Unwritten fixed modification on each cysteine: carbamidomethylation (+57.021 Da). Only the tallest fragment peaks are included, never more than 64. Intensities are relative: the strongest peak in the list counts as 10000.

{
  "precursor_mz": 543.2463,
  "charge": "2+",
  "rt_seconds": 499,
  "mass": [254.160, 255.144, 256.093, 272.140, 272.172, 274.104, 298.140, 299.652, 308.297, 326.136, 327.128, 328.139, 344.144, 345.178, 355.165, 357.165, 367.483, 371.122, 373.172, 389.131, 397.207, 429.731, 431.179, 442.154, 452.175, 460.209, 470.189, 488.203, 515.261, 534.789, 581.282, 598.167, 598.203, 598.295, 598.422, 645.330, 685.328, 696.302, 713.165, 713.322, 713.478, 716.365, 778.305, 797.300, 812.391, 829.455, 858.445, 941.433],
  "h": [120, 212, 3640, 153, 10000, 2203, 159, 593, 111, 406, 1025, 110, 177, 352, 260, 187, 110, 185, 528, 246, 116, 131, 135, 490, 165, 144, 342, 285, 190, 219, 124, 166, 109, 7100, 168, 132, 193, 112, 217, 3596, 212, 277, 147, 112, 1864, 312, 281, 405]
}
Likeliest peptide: GSEVDPNDPR
Probability correct: 0.99
Modified residues: none
Molecular formula: C43H68N14O19
Theoretical neutral mass: 1084.4785 Da
Precursor error: -0.4 ppm
Bonds covered: 5 of 9
Stretches of unproven order: G1-S2, P6-D8, P9-R10
Peaks accounted for: 272.17 -> y2, 598.30 -> y5, 299.65 -> y5²⁺, 713.32 -> y6, 357.17 -> y6²⁺, 812.39 -> y7, 941.43 -> y8, 274.10 -> b3, 373.17 -> b4, 488.20 -> b5, 254.16 -> y2-H2O, 255.14 -> y2-NH3, 696.30 -> y6-NH3, 256.09 -> b3-H2O, 355.17 -> b4-H2O, 470.19 -> b5-H2O, 797.30 -> b8-NH3, 345.18 -> a4, 326.14 -> EVD-H2O internal, 327.13 -> DPN internal, 344.14 -> EVD internal, 431.18 -> SEVD internal, 442.15 -> DPND internal

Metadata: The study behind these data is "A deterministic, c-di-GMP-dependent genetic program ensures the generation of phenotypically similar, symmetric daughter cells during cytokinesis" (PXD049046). The sample under study is from Myxococcus xanthus. Conditions of this sample: material: cells; treatment: biotin 100 µM and cephalexin 35 µg/ml; time: 4 h; medium: 1% CTT liquid medium; extract: streptavidin enrichment of biotinylated proteins, on-bead tryptic digest. The enzyme used for digestion was trypsin. Mass spectrometer Orbitrap Exploris 480, fragmentation HCD.